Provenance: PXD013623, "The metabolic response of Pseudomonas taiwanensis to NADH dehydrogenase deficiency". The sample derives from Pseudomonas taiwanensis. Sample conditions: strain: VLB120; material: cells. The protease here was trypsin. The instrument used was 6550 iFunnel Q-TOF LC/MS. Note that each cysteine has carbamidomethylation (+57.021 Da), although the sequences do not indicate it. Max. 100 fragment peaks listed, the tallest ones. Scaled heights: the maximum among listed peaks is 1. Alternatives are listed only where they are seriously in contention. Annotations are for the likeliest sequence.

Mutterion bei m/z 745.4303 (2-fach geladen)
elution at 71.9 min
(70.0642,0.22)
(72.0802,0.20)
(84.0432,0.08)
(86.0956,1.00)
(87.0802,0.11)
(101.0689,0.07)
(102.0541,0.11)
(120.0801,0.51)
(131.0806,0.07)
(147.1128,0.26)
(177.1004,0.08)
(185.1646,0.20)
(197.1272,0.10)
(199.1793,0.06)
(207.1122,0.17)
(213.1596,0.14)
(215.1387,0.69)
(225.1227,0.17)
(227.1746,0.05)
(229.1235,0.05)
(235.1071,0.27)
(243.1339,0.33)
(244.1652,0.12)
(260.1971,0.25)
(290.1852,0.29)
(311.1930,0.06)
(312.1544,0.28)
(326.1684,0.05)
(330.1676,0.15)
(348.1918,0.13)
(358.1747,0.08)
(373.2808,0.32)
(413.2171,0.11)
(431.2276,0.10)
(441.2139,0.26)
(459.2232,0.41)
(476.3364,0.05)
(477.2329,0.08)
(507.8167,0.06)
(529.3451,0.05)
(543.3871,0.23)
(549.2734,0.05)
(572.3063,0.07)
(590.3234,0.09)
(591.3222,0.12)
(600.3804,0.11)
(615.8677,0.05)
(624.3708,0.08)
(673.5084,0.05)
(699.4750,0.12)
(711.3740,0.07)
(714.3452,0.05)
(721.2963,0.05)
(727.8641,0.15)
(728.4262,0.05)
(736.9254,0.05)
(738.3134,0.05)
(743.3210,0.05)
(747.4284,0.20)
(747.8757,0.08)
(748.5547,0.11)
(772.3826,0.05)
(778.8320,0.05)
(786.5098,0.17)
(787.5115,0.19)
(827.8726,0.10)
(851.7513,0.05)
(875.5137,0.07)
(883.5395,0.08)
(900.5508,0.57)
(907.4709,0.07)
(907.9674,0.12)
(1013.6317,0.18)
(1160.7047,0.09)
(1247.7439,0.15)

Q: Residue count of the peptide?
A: The peptide has 14 residues.

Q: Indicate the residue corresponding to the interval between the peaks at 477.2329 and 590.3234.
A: The peaks are 113.0905 apart, matching leucine or isoleucine (L/I) with residue mass 113.0841.

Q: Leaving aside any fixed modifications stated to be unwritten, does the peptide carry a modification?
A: No.

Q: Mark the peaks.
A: y1 +K (147.1128) | y2 +L (260.1971) | y3 +L (373.2808) | y5 +GI (543.3871) | y7 +GV (699.4750) | y8 +S (786.5098) | y9 +N (900.5508) | y10 +L (1013.6317) | y11 +F (1160.7047) | y12 +S (1247.7439) | y12²⁺ (624.3708) | b2 +EL (243.1339) | b3 +S (330.1676) | b4 +F (477.2329) | b5 +L (590.3234) | b2-H2O (225.1227) | b3-H2O (312.1544) | b4-H2O (459.2232) | b5-H2O (572.3063) | a1 (102.0541) | a2 (215.1387) | p-NH3²⁺ (736.9254) | internal IL-CO (199.1793) | internal SF-CO (207.1122) | internal IL (227.1746) | internal SF (235.1071) | internal LSF (348.1918) | internal NSGV (358.1747) | imm(V) (72.0802) | imm(E-H2O) (84.0432) | imm(L/I) (86.0956) | imm(F) (120.0801)

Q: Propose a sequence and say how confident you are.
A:
  ELSFLNSGVGILLK (almost certain)

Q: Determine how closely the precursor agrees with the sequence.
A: The calculated m/z comes out at 745.4349, for an error of -6.1 ppm.

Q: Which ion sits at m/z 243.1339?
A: That's b2 at m/z 243.1339, in other words the first 2 residues (EL), charge 1+.

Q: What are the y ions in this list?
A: y1, y2, y3, y5, y7, y8, y9, y10, y11 and y12.